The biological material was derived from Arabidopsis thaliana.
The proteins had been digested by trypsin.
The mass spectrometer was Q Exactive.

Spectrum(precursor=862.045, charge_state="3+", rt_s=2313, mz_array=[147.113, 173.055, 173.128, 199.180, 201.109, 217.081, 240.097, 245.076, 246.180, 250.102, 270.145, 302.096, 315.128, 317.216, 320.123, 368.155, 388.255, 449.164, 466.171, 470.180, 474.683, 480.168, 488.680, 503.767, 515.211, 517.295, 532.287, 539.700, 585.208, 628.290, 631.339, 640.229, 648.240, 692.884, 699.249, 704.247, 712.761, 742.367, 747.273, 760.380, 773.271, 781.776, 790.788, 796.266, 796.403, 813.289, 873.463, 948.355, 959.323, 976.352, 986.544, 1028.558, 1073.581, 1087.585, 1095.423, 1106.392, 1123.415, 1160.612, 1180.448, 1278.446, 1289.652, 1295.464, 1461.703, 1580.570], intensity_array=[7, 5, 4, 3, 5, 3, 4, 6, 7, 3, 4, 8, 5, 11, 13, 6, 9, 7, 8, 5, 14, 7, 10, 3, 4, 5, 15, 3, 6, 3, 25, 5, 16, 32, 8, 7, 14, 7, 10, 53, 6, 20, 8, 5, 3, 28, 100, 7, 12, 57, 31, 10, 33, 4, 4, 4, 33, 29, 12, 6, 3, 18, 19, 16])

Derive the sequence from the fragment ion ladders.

The precursor ion (m/z 862.045, charge 3+) has a neutral mass of 2583.113 Da.

Starting from water plus a proton (19.018), the y series reads from the C-terminus:
y1 147.113: +128.095 = K
y2 246.180: +99.067 = V
y3 317.216: +71.036 = A
y4 388.255: +71.039 = A
y5 517.295: +129.040 = E
y6 631.339: +114.044 = N
y7 760.380: +129.041 = E
y8 873.463: +113.083 = L/I
y9 986.544: +113.081 = L/I
y10 1073.581: +87.037 = S
y11 1160.612: +87.031 = S
y12 1289.652: +129.040 = E
y14 1461.703: +172.051 = possibly D + G (order not shown)
Intact peptide (MH+) less the final y ion: 1122.42 = a gap, left open

b series, N-terminal end first, starting from the mass of a proton (1.007):
b? 470.180: +469.173 = a gap, left open
b? 585.208: +115.028 = D
b? 699.249: +114.041 = N
b? 813.289: +114.040 = N
b? 976.352: +163.063 = Y
b? 1123.415: +147.063 = F
b? 1180.448: +57.033 = G
b? 1295.464: +115.016 = D

What the steps support is [469.173]DNNYFGDESSLLENEAAVK; they leave the rest open. Leu and Ile weigh the same, so both are written L.

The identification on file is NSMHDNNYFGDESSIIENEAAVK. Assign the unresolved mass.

Gap 469.173 -> NSMH (469.174)
Its calculated mass is 2583.118 Da, and the precursor gives 2583.113.

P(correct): 99%
Assigned peaks: y1 = 147.11; internal GD = 173.06; internal ES = 217.08; internal DE = 245.08; y2 = 246.18; internal GDE = 302.10; internal NEA = 315.13; y3 = 317.22; internal FGD = 320.12; y4 = 388.26; internal FGDE = 449.16; b4 = 470.18; b8-NH3++ = 480.17; b8++ = 488.68; y5 = 517.30; b5 = 585.21; y6 = 631.34; b11++ = 648.24; b6 = 699.25; b12-NH3++ = 704.25; b12++ = 712.76; y7-H2O = 742.37; b13-H2O++ = 747.27; y7 = 760.38; b14-H2O++ = 790.79; b7-NH3 = 796.27; b7 = 813.29; y8 = 873.46; a8 = 948.36; b8-NH3 = 959.32; b8 = 976.35; y9 = 986.54; y10 = 1073.58; a9 = 1095.42; b9-NH3 = 1106.39; b9 = 1123.42; y11 = 1160.61; b10 = 1180.45; b11-NH3 = 1278.45; y12 = 1289.65; b11 = 1295.46; y14 = 1461.70; b14-H2O = 1580.57